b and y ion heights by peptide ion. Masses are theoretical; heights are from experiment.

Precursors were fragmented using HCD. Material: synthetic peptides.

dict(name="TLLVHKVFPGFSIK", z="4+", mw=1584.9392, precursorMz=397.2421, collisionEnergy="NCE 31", x=[147.113,174.118,215.139,247.652,260.197,282.679,324.689,328.223,347.229,396.261,398.224,420.248,427.292,457.943,494.297,511.805,546.832,551.319,564.350,580.335,629.869,648.372,686.411,692.445,791.514,795.440,894.508,938.582,1022.603], relInt=[87,4,63,9,35,3,35,17,100,2,1,6,3,4,55,4,5,63,7,31,10,51,4,4,4,12,14,3,10], ann=["y1","y3++","b2","y4++","y2","b5++","y6++","b3","y3","b7++","y7++","y11+++","b4","y12+++","y4","y9++","b10++","y5","b5","y10++","y11++","y6","y12++","b6","b7","y7","y8","b8","y9"])

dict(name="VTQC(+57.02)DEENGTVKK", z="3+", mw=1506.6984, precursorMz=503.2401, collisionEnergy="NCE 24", x=[147.113,201.123,266.676,275.208,323.698,329.182,374.276,388.219,452.740,475.324,489.213,510.254,532.345,590.269,604.240,646.388,654.298,681.304,704.822,733.282,775.431,862.325,904.473,1019.500,1033.389,1134.437,1179.531], relInt=[4,27,3,3,2,1,1,1,3,2,2,4,6,30,3,5,72,1,100,3,2,1,1,2,1,1,3], ann=["y1","b2","y5++","y2","y6++","b3","y3","y7++","y8++","y4","b4","y9++","y5","y10++","b5","y6","y11++","b12++","y12++","b6","y7","b7","y8","y9","b9","b10","y10"])

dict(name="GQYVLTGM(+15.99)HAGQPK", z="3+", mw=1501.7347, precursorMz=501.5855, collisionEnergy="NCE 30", x=[147.113,186.087,244.166,319.174,349.151,421.203,429.246,448.219,471.727,500.283,528.269,577.803,637.342,659.335,942.446], relInt=[17,69,21,7,15,17,5,6,42,8,100,44,13,64,9], ann=["y1","b2","y2","y6++","b3","y8++","y4","b4","y9++","y5","y10++","y11++","y6","y12++","y9"])

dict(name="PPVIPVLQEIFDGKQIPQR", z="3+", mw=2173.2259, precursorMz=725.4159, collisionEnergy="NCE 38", x=[175.119,195.113,294.181,303.178,385.238,400.230,407.265,413.748,471.262,504.318,513.314,544.796,601.338,603.386,641.373,716.471,729.889,769.468,786.431,826.489,831.467,835.965,844.529,884.491,941.033,941.516,973.572,1086.656,1088.585,1201.669,1330.711,1458.770,1571.854,1767.975], relInt=[27,12,53,2,1,100,78,6,2,5,32,10,7,55,46,32,4,9,13,80,2,4,12,25,4,53,26,4,73,24,20,11,4,2], ann=["y1","b2","b3","y2","y6++","y3","b4","y7++","y8++","b5","y4","y9++","y10++","b6","y5","b7","y12++","y6","y13++","y7","b15++","y14++","b8","y15++","y16++","y8","b9","b10","y9","y10","y11","y12","y13","y15"])

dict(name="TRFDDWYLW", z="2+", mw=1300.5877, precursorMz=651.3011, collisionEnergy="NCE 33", x=[205.097,258.156,318.181,405.224,411.182,520.251,635.278,821.358,984.421,1097.505], relInt=[65,2,31,1,3,9,50,55,100,56], ann=["y1","b2","y2","b3","b6++","b4","b5","b6","b7","b8"])

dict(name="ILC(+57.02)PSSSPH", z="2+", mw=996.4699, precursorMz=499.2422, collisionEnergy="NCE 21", x=[156.077,227.175,253.130,306.143,340.162,386.158,387.206,427.194,442.700,514.226,571.291,611.278,658.323,771.309,884.393], relInt=[1,31,3,1,3,100,57,3,7,3,1,93,1,60,5], ann=["y1","b2","y2","y6++","y3","y7++","b3","y4","y8++","y5","b5","y6","b6","y7","y8"])

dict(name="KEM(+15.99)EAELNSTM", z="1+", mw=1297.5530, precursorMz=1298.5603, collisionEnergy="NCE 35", x=[251.106,258.145,405.180,534.223,565.265,605.260,734.303,847.387,961.430,1048.462,1149.509], relInt=[10,31,27,40,12,70,100,87,41,15,12], ann=["y2","b2","b3","b4","y5","b5","b6","b7","b8","b9","b10"])